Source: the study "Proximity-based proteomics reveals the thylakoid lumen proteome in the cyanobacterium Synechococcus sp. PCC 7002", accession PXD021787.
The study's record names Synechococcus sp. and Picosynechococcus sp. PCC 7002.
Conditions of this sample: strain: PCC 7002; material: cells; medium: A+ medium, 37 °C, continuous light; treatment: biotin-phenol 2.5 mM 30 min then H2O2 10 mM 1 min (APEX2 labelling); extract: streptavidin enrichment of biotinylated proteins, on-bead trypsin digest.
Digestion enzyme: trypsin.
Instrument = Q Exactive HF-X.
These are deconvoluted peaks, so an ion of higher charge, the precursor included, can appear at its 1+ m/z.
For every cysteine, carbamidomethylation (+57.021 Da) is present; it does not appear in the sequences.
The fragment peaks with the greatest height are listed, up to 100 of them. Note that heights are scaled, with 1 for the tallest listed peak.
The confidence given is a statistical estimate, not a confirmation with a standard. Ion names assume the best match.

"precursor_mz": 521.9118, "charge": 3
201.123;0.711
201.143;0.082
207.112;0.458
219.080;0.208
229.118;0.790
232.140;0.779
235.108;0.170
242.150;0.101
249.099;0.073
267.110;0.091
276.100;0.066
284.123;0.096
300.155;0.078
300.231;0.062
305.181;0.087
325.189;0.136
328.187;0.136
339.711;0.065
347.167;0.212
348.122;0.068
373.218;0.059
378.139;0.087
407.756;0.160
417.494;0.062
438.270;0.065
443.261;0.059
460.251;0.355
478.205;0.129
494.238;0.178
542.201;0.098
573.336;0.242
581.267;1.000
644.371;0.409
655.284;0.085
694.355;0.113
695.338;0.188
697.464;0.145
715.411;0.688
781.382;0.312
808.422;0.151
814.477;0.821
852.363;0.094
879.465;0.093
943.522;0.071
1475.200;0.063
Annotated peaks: 232.140 y2+ +GR, 347.167 y3+ +D, 494.238 y4+ +F, 581.267 y5+ +S, 694.355 y6+ +I, 781.382 y7+ +S, 276.100 b2+ +M(ox)Q, 542.201 b4+ +EH, 655.284 b5+ +I, 478.205 b4-CH4SO+, 852.363 b7-H2O+
Ranked matches:
1. M(ox)QEHIQSISFDGR	very high
PTMs: oxidation on M1; Calculated monoisotopic mass: 1562.7147 Da; Bonds covered: 9 of 12; Source protein: Polyribonucleotide nucleotidyltransferase (pnp, B1XJU0); Residues: 1-13; Precursor neutral mass: 1562.714 Da